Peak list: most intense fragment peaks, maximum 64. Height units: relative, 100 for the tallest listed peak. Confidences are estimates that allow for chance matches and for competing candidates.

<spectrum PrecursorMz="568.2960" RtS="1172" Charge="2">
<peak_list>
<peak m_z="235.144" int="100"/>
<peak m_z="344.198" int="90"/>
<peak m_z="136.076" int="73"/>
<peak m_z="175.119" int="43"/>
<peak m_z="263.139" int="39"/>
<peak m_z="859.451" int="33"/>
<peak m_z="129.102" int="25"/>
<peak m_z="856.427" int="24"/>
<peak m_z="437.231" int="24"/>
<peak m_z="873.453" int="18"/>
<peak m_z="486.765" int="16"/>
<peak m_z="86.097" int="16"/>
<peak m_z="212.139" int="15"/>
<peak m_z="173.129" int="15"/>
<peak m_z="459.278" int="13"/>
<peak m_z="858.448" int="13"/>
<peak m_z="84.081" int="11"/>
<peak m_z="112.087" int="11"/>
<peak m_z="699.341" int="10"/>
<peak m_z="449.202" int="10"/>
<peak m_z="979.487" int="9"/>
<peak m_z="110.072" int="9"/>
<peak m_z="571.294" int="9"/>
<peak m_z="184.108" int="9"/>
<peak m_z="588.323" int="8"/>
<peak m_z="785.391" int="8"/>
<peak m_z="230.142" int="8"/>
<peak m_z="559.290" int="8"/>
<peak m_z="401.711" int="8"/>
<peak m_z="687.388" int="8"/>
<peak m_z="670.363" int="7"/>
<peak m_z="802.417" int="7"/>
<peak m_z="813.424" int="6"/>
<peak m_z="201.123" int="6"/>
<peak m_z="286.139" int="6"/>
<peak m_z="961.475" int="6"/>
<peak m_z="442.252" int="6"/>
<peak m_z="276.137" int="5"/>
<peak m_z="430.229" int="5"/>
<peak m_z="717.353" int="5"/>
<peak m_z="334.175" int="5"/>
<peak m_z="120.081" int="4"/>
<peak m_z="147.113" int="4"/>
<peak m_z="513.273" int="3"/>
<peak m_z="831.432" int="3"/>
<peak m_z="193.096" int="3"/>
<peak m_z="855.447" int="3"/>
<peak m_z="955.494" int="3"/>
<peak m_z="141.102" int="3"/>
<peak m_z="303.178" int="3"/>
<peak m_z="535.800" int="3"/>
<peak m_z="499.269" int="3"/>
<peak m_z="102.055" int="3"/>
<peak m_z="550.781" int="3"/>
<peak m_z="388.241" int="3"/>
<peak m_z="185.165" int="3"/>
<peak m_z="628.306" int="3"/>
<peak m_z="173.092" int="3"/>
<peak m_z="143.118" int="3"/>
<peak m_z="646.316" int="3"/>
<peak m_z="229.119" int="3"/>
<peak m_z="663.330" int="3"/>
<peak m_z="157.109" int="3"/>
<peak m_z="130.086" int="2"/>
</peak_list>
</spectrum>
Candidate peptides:
1. YVADVEAGRR [confident]
Mods: none
Molecular formula: C48H78N16O16
Calculated monoisotopic mass: 1134.5782 Da
Error: -0.6 ppm
Backbone bonds with an ion: 8 of 9
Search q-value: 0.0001
Neutral mass: 1134.577 Da
Annotation: 235.144 -> a2 | 344.198 -> y6++ | 136.076 -> imm. Y | 175.119 -> y1 | 263.139 -> b2 | 856.427 -> y8-NH3 | 437.231 -> y8++ | 873.453 -> y8 | 486.765 -> y9++ | 459.278 -> y4 | 112.087 -> imm. R-NH3 | 449.202 -> b4 | 571.294 -> y5-NH3 | 588.323 -> y5 | 785.391 -> y7-NH3 | 559.290 -> prec-H2O++ | 401.711 -> y7++ | 687.388 -> y6 | 670.363 -> y6-NH3 | 802.417 -> y7 | 201.123 -> int VE-CO | 286.139 -> int VAD | 961.475 -> b9 | 442.252 -> y4-NH3 | 334.175 -> b3 | 855.447 -> y8-H2O | 955.494 -> y9-NH3 | 102.055 -> imm. E | 388.241 -> y3 | 229.119 -> int VE | 157.109 -> y1-H2O

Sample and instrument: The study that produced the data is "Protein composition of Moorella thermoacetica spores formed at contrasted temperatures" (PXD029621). The material is from Moorella thermoacetica ATCC 39073. The study asks how sporulation temperature affects the structure and protein composition of Moorella thermoacetica spores. Spores were produced at the optimal (55 °C) or low-limit (45 °C) temperature, and total spore protein extracts were compared by label-free shotgun proteomics on three biological replicates per temperature. Recorded for this sample: strain: ATCC 39073; material: spores; treatment: sporulation at 55 °C; medium: meat liver agar; extract: total spore protein extract. The peptides result from digestion with trypsin. The peptide ions were fragmented by HCD; the mass spectrometer was Exactive Plus.